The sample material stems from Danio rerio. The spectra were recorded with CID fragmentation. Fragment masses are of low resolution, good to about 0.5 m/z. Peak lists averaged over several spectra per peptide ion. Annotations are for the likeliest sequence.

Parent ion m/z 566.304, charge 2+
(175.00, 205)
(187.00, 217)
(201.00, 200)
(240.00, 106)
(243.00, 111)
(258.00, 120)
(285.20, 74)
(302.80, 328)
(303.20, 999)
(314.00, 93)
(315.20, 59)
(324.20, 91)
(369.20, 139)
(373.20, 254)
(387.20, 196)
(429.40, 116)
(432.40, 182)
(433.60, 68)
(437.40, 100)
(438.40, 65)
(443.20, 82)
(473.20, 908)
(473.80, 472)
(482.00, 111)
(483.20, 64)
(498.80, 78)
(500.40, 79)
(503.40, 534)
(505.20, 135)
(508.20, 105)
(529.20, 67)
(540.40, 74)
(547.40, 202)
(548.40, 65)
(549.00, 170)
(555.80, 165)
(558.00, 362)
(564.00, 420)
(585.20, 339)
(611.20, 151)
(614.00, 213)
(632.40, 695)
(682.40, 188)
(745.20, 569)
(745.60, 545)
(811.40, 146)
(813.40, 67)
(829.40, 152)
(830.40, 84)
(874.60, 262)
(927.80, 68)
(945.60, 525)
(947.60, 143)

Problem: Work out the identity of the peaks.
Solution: 303.20 y2, 473.20 y8++, 632.40 y5, 745.20 y6, 503.40 y4, 945.60 y8, 874.60 y7, 373.20 y6++, 187.00 b2, 175.00 y1, 387.20 b4, 682.40 b7-H2O, 432.40 y3, 829.40 b8, 611.20 b6-H2O, 811.40 b8-H2O, 369.20 b4-H2O, 258.00 b3, 240.00 b3-H2O, 830.40 b8 iso1, 500.40 b5, 285.20 y2-H2O

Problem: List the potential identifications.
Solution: SVAELEAEKR [near certain]

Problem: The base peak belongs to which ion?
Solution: Ion y2 is the peak at m/z 303.20: the last 2 residues (KR), charge 1+.

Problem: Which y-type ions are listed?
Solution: y1, y2, y3, y4, y5, y6, y7 and y8.

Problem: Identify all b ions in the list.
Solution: b2, b3, b4, b5 and b8.

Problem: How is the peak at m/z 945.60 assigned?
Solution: Identity of m/z 945.60: y8 - the last 8 residues (AELEAEKR), charge 1+.